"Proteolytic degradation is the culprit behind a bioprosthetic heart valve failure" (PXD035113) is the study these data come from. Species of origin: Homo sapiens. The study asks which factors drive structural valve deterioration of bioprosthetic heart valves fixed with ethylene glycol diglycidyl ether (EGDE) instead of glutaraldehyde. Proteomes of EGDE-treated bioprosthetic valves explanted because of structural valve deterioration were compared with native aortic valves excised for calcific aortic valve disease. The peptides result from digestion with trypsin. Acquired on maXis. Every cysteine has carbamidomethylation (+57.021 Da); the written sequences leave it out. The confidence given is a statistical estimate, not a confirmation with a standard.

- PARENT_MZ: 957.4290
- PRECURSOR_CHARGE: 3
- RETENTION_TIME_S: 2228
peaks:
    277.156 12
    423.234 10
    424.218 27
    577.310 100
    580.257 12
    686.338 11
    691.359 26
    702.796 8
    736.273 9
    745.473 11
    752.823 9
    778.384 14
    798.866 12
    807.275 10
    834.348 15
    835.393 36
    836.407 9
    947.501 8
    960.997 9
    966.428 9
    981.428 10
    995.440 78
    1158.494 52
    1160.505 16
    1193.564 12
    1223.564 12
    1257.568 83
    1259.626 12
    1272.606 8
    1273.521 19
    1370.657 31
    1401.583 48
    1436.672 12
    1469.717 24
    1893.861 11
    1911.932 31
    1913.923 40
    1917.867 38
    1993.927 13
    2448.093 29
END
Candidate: YLFPGECQYVLVQDYCGSNPGTFR
Confidence: fairly high
Chemical formula: C129H184N32O39S2
Precursor error: -6.6 ppm
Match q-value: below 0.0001
Protein's organism: Homo sapiens
Residues the ladder does not order: Y1-L2, P4-Q8, D14-C16, P20-G21, T22-R24
Ions assigned: 277.16 b2; 423.23 y3; 424.22 b3; 577.31 y5; 691.36 y6; 778.38 y7; 798.87 y14-NH3++; 835.39 y8; 995.44 b8; 1158.49 b9; 1257.57 b10; 1273.52 y11; 1370.66 b11; 1401.58 y12; 1469.72 b12; 2448.09 b21